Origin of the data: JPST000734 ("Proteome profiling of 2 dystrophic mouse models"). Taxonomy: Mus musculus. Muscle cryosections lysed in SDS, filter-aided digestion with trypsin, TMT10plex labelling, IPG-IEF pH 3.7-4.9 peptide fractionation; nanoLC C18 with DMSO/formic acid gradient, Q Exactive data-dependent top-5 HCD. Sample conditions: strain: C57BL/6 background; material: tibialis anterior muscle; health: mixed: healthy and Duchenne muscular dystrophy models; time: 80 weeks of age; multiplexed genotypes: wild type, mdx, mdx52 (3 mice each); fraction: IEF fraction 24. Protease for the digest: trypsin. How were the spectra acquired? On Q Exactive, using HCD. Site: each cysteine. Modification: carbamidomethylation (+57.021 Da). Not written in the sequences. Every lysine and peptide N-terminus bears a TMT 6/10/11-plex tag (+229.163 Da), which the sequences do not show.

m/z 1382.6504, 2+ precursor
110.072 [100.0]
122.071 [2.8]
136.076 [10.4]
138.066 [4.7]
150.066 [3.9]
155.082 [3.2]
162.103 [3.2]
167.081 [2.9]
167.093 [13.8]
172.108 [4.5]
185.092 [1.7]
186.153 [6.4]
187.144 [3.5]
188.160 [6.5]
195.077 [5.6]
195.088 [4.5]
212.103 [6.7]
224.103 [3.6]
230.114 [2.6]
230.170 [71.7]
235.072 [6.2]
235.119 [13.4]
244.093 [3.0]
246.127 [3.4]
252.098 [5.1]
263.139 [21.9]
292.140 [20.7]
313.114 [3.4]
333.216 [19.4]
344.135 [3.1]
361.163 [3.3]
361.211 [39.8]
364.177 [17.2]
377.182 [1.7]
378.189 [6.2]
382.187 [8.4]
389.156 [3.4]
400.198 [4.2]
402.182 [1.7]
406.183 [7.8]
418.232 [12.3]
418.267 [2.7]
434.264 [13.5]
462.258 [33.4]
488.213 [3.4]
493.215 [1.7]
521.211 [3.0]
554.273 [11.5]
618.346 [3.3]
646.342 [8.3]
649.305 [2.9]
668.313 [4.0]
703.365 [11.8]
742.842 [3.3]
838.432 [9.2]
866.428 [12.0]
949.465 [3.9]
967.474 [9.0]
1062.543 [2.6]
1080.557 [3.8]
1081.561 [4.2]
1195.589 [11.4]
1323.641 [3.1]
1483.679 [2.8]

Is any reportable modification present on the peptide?
Nope.

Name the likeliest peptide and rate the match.
MTPSGYTLDQCIQTGVDNPGHPF, 99%

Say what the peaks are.
263.139 is y2; 400.198 is y3; 554.273 is y5; 668.313 is y6; 361.211 is b1; 462.258 is b2; 646.342 is b4; 703.365 is b5; 866.428 is b6; 967.474 is b7; 1080.557 is b8; 1195.589 is b9; 1323.641 is b10; 1483.679 is b11; 382.187 is y3-18; 949.465 is b7-18; 1062.543 is b8-18; 333.216 is a1; 434.264 is a2; 618.346 is a4; 838.432 is a6; 155.082 is internal PG; 167.081 is internal PS-18; 167.093 is internal GH-28; 185.092 is internal PS; 195.088 is internal GH; 212.103 is internal NP; 230.114 is internal QT; 235.119 is internal HP; 244.093 is internal DQ; 292.140 is internal PGH; 402.182 is internal QCI; 406.183 is internal NPGH; 110.072 is imm H; 136.076 is imm Y; 230.170 is whole tag; 1081.561 is b8 isotope

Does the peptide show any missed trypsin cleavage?
Missed cleavages: none.

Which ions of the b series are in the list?
b1, b2, b4, b5, b6, b7, b8, b9, b10 and b11.

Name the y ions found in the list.
y2, y3, y5 and y6.

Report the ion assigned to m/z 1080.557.
The ion at m/z 1080.557 is b8, corresponding to the first 8 residues (MTPSGYTL), charge 1+.